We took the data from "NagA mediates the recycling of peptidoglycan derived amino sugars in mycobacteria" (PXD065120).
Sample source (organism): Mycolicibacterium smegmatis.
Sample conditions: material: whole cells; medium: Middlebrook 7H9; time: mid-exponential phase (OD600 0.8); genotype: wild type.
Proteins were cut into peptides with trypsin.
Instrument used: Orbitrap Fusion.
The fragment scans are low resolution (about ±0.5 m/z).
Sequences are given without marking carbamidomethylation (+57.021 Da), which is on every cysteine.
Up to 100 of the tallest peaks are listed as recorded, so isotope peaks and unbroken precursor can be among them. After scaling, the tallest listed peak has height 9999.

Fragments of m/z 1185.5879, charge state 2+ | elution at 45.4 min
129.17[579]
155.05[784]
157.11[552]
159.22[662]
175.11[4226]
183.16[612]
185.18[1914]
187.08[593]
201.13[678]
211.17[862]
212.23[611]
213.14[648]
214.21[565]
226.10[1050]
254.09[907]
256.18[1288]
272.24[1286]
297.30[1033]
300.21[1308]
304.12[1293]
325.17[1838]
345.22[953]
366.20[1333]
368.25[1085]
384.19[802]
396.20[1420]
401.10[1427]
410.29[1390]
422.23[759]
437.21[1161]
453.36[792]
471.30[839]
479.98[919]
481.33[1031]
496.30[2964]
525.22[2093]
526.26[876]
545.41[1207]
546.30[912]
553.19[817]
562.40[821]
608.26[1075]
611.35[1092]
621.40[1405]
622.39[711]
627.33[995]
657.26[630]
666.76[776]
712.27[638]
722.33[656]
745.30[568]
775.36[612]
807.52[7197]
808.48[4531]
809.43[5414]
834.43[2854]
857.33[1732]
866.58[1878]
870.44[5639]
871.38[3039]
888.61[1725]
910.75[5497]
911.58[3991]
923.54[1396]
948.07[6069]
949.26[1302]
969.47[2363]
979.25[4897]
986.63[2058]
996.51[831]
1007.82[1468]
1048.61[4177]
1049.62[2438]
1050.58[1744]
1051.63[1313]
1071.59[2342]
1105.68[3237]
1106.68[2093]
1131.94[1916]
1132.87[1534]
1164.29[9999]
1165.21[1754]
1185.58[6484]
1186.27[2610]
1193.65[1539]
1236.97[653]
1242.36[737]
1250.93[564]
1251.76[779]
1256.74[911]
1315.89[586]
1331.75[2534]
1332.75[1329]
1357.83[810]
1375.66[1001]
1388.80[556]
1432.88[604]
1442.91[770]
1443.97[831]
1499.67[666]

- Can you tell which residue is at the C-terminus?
  R (arginine).

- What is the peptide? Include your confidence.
  ALASAPGAPSDTPEPAQPTDALHR - firm

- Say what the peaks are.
  y1	175.11
b2	185.18
b3	256.18
b4-H2O	325.17
b5-H2O	396.20
y4	496.30
y5	611.35
b8-H2O	621.40
b8-H2O iso1	622.39
y6	712.27
y7	809.43
y16++	866.58
y19++	979.25
y10	1105.68
y10 iso1	1106.68
y12	1331.75
y12 iso1	1332.75